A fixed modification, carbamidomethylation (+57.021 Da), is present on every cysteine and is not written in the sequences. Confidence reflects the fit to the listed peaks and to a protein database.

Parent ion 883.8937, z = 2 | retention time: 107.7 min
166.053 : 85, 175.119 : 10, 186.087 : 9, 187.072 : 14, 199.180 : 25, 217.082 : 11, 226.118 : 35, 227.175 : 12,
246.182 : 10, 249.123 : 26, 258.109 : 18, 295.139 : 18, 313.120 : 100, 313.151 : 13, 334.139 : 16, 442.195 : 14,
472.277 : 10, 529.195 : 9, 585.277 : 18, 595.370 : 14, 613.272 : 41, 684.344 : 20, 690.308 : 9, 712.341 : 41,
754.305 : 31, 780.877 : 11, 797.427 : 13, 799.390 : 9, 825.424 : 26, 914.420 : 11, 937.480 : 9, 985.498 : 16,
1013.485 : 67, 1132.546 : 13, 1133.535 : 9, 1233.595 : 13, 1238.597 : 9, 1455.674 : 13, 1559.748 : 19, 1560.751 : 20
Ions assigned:
ion	m/z
y1+	166.053
y2+	313.120
y4+	529.195
y6+	754.305
b6+	613.272
b7+	712.341
b8+	825.424
b10+	1013.485
b12+	1238.597
y2-CH4SO+	249.123
y6-CH4SO+	690.308
a6+	585.277
a7+	684.344
a8+	797.427
SE internal	217.082
PQ internal	226.118
PQS-H2O internal	295.139
PQS internal	313.151
PQSE internal	442.195
Sequence: VDGGFHVLGMPQSEFM(ox)
Conf.: 0.90
Runners-up: none
Chemical formula: C78H115N19O24S2
Monoisotopic mass: 1765.7804 Da
Matched intensity: 68%
Bonds covered: 7 of 15
Taxon: Ruegeria pomeroyi
Neutral mass: 1765.773 Da
Stretches of unproven order: V1-H6, G9-M10, P11-Q12, S13-E14

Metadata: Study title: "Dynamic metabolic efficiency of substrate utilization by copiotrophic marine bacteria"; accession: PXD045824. Species in the dataset: Alteromonas macleodii and Ruegeria pomeroyi DSS-3. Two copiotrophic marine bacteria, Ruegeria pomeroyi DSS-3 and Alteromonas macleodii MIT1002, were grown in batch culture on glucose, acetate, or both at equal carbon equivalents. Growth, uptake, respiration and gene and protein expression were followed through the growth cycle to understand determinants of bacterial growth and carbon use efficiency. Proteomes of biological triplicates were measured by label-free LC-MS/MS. Recorded for this sample: strain: DSS-3; material: cells; medium: acetate. Protein digestion was performed with trypsin. Spectrometer: Orbitrap Fusion.